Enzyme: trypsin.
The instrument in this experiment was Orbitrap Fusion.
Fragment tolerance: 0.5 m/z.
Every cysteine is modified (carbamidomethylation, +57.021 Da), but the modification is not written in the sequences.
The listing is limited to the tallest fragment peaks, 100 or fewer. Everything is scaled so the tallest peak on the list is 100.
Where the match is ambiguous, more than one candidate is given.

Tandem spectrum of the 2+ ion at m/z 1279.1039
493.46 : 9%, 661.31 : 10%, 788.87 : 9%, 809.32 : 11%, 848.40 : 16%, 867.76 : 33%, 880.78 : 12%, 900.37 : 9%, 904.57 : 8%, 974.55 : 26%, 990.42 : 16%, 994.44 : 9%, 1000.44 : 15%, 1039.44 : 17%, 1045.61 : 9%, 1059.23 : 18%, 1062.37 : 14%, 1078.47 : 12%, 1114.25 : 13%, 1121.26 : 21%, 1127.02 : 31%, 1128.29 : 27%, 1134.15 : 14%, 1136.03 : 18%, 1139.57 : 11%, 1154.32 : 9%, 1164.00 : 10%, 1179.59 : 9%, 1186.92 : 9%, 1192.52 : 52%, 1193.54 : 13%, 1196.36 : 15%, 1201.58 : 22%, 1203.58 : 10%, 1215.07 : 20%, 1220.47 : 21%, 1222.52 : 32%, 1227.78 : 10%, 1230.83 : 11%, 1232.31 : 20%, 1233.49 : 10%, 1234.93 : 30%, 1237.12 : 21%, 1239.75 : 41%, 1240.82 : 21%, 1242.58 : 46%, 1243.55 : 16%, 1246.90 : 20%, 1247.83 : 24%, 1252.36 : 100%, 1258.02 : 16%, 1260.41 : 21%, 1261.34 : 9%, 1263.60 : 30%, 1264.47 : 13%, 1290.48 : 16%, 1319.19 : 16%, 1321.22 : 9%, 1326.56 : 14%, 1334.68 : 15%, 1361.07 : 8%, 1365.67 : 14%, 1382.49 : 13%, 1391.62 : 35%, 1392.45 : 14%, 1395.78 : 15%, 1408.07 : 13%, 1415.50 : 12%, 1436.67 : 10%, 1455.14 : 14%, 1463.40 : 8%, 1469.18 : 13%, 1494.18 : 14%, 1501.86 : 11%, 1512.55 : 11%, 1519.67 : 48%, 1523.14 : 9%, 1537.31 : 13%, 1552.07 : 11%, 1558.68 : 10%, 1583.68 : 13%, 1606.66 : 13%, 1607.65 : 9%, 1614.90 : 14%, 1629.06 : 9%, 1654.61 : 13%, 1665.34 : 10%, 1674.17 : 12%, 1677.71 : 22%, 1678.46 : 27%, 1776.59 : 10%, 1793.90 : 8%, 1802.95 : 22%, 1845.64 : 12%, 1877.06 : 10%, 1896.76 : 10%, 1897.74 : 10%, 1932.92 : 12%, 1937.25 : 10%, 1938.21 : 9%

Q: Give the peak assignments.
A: 1192.52 -> y10, 1519.67 -> y15, 1391.62 -> y13, 1263.60 -> y11, 974.55 -> y8, 1677.71 -> y17, 1334.68 -> y12, 1365.67 -> b15, 1392.45 -> y13 isotope, 1583.68 -> b17, 1264.47 -> y11 isotope, 1193.54 -> y10 isotope, 1606.66 -> y16, 1078.47 -> b11-NH3, 809.32 -> b7, 1436.67 -> b16, 661.31 -> y5, 1896.76 -> b20, 1164.00 -> y23^2, 1897.74 -> b20 isotope, 1607.65 -> y16 isotope

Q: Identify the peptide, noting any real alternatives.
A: MVVSTYQAASGAGAAAM(+15.99)AELEQQTR (high)

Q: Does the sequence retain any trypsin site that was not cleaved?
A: No missed sites.

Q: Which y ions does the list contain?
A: y5, y8, y10, y11, y12, y13, y15, y16, y17 and y23.